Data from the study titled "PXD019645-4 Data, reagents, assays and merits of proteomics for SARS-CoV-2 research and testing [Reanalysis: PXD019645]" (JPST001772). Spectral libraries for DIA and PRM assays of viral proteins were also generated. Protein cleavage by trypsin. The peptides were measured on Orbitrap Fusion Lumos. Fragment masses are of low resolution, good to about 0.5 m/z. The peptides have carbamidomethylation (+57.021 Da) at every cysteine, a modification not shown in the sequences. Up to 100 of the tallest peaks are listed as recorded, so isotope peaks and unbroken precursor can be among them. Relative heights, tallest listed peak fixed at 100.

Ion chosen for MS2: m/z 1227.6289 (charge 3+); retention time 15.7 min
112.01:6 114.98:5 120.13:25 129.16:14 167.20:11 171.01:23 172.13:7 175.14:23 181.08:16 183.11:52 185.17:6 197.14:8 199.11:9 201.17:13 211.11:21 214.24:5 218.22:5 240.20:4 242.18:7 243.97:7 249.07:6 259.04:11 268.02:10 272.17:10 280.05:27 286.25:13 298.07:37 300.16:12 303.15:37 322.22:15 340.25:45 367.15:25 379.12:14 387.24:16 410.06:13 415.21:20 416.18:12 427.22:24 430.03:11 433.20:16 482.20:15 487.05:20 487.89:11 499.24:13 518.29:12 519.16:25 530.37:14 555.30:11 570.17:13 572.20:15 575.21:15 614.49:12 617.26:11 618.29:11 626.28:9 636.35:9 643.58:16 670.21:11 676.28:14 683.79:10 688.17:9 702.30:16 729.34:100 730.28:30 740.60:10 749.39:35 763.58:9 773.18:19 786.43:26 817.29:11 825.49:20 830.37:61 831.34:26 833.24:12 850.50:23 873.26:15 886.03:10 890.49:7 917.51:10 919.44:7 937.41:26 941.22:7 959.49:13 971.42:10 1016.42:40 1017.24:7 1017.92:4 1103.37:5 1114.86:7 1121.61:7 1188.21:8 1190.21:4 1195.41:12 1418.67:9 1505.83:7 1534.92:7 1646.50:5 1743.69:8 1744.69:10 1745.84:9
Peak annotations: 175.14 is y1 +R, 303.15 is y2 +Q, 519.16 is y4 +SE, 729.34 is y6 +PL, 830.37 is y7 +T, 959.49 is y8 +E, 1016.42 is y9 +G, 379.12 is b3 +KYS, 636.35 is b6 +LGS, 749.39 is b7 +I, 850.50 is b8 +T, 937.41 is b9 +S, 1121.61 is b11 +PS, 1418.67 is b14 +PIS, 1505.83 is b15 +S, 1017.92 is b20²⁺, 919.44 is b9-H2O, 120.13 is F immonium, 730.28 is y6+i, 831.34 is y7+i, 1017.24 is y9+i
Peptide matches:
* KYSLGSITSPSPISSPTFSPIEFQIGETPLSEQR [high]
Modified residues: none
Chemical formula: C165H258N40O55
Monoisotopic mass: 3679.8621 Da
Explained intensity: 34%
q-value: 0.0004
Order not fixed by the main ion series: K1-S3, L4-S6, P10-S11, P12-S14, P16-P20, I21-I25, P29-L30, S31-E32